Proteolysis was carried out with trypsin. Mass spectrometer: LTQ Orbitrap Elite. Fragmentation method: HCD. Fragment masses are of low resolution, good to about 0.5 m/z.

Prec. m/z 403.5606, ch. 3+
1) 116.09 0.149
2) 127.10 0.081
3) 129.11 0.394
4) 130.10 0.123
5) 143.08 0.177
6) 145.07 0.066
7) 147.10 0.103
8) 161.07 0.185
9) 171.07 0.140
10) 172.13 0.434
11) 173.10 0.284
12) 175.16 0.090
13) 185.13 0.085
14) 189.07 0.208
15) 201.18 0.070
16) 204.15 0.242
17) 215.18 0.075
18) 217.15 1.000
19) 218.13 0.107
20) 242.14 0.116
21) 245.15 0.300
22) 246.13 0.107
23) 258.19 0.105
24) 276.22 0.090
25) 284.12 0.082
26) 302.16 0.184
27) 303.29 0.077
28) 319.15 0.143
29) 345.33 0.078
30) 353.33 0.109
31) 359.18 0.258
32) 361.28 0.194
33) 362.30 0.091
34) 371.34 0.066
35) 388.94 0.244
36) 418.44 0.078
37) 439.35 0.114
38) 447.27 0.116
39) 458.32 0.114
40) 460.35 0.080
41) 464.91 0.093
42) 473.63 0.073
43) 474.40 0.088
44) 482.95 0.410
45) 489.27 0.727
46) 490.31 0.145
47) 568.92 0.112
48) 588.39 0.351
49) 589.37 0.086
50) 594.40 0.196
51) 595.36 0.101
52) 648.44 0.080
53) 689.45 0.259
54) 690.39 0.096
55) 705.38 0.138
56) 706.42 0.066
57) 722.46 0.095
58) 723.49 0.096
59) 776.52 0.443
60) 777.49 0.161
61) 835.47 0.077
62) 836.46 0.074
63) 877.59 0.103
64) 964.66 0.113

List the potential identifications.
MISTSTVSVRK
ID confidence: 99%

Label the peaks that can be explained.
129.11: y1-H2O, 147.10: y1, 217.15: a2, 245.15: b2, 302.16: b6-H2O++, 345.33: y6++, 388.94: y7++, 439.35: y8++, 482.95: y9++, 489.27: y4, 490.31: y4 isotope, 588.39: y5, 589.37: y5 isotope, 689.45: y6, 690.39: y6 isotope, 776.52: y7, 777.49: y7 isotope, 877.59: y8, 964.66: y9

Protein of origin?
2-isopropylmalate synthase (leuA, B8I1T7, Ruminiclostridium cellulolyticum), residues 402 to 412.

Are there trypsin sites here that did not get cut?
1 missed, following R10.

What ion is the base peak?
m/z 217.15 corresponds to a2, i.e. the first 2 residues (MI), charge 1+, minus CO.